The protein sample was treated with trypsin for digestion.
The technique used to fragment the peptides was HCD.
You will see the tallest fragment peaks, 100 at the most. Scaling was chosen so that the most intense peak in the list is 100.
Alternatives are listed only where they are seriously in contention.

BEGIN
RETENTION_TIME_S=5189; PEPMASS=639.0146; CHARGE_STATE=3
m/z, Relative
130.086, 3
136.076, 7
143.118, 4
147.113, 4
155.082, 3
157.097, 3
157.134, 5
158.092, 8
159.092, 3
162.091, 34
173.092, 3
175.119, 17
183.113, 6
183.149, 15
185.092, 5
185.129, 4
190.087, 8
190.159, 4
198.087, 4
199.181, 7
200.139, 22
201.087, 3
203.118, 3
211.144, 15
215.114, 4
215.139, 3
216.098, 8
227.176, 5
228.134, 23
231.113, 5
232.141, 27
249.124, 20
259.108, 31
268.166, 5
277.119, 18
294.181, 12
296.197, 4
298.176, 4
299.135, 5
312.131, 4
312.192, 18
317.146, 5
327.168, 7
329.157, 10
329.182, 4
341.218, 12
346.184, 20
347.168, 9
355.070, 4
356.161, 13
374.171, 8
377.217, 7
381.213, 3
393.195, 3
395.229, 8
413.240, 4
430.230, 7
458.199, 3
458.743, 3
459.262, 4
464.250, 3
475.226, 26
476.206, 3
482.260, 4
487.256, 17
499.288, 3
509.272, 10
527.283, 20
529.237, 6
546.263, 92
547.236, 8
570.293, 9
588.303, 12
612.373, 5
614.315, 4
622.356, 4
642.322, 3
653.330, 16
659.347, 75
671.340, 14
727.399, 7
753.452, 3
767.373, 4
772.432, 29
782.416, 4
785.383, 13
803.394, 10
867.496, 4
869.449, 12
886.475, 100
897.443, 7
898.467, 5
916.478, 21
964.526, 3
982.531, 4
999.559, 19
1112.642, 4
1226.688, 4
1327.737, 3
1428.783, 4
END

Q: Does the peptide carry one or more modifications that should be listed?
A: Yes, record acetylation on the N-terminus.

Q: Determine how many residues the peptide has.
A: A total of 17 residues.

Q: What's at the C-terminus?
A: Arginine, symbol R.

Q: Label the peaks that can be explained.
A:
* 157.097 = internal SP-CO
* 157.134 = internal LA-CO
* 158.092 = y1-NH3
* 162.091 = a1
* 173.092 = internal AE-CO
* 175.119 = y1
* 183.149 = internal PL-CO
* 185.092 = internal SP
* 185.129 = internal LA
* 190.087 = b1
* 198.087 = internal TN-H2O
* 199.181 = internal LI-CO
* 200.139 = internal NL-CO
* 201.087 = internal AE
* 211.144 = internal PL
* 215.114 = y2-NH3
* 215.139 = internal LT
* 216.098 = internal TN
* 227.176 = internal LI
* 228.134 = internal NL
* 232.141 = y2
* 249.124 = a2
* 259.108 = b2-H2O
* 277.119 = b2
* 294.181 = internal PLT-H2O
* 298.176 = internal SPL
* 299.135 = internal TTN-H2O
* 312.192 = internal PLT
* 317.146 = internal TTN
* 329.157 = y3-NH3
* 329.182 = internal TNL
* 341.218 = internal NLI
* 346.184 = y3
* 356.161 = b3-H2O
* 374.171 = b3
* 413.240 = internal PLTT
* 430.230 = internal LTTN
* 458.199 = y4-NH3
* 459.262 = a4
* 475.226 = y4
* 487.256 = b4
* 527.283 = internal PLTTN
* 529.237 = y5-NH3
* 546.263 = y5
* 570.293 = b5-H2O
* 588.303 = b5
* 642.322 = y6-NH3
* 659.347 = y6
* 671.340 = b6-H2O
* 772.432 = y7
* 785.383 = b7-H2O
* 803.394 = b7
* 869.449 = y8-NH3
* 886.475 = y8
* 898.467 = b8-H2O
* 916.478 = b8
* 982.531 = y9-NH3
* 999.559 = y9
* 1112.642 = y10
* 1226.688 = y11
* 1327.737 = y12
* 1428.783 = y13

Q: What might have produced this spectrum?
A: (ac)-FSPLTTNLINLLAENGR
How sure: 99%

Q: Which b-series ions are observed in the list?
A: b1, b2, b3, b4, b5, b7 and b8.

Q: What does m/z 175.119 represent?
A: The identity of the m/z 175.119 peak is y1: the last residue (R), charge 1+.

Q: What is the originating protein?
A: ATP synthase peripheral stalk subunit OSCP, mitochondrial (ATP5PO, P48047), residues 101 to 117.